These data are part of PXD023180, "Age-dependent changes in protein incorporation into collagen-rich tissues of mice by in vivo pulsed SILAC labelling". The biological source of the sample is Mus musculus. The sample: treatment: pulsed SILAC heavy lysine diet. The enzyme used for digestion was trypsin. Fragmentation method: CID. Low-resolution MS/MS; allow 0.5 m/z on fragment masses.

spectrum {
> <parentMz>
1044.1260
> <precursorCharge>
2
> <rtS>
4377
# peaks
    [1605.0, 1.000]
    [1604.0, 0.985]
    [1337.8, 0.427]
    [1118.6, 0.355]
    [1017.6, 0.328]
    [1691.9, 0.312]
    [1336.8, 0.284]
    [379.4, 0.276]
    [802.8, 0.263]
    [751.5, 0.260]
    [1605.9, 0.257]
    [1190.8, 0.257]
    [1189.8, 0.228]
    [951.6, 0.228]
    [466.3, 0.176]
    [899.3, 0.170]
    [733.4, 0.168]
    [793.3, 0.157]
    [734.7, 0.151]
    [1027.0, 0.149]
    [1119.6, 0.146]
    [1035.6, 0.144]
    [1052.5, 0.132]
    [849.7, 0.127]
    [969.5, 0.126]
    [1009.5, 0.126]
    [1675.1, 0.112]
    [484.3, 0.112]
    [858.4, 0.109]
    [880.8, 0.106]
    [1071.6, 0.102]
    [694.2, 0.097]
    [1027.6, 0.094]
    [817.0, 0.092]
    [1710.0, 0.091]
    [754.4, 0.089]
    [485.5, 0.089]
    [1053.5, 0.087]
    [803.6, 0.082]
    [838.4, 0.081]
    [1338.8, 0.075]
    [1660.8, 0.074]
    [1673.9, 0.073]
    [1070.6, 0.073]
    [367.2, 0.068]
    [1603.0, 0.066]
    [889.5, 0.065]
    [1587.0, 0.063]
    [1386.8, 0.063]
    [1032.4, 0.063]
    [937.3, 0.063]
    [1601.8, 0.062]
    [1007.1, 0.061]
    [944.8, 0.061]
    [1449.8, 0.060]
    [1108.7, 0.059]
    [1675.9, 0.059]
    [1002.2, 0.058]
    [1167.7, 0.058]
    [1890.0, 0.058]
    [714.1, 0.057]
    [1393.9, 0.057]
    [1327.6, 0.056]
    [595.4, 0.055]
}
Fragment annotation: y3 379.4, y6 694.2, y9 1017.6, y10 1118.6, y11 1189.8, y11^2+ 595.4, y12 1336.8, y13 1449.8, y14^2+ 754.4, y15 1604.0, y15^2+ 802.8, y16 1675.1, y16^2+ 838.4, b5 484.3, b8 751.5, b10 969.5, b11 1070.6, b12 1167.7, b14 1393.9, y15-NH3 1587.0, b5-H2O 466.3, b8-H2O 733.4, b10-H2O 951.6, b11-H2O 1052.5, b11-H2O 13C 1053.5, y10 13C 1119.6, y15 13C 1605.0, y16 13C 1675.9
Putative peptide: VVTIAPGLFATPLLTTLPEK(+6)
ID confidence: 0.99
Next best: -
PTMs: a heavy SILAC label on K20
Elemental formula: C93[13C]6H165N21O27
Bonds covered: 11 of 19
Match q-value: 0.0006
Organism: Mus musculus
Neutral mass: 2086.237 Da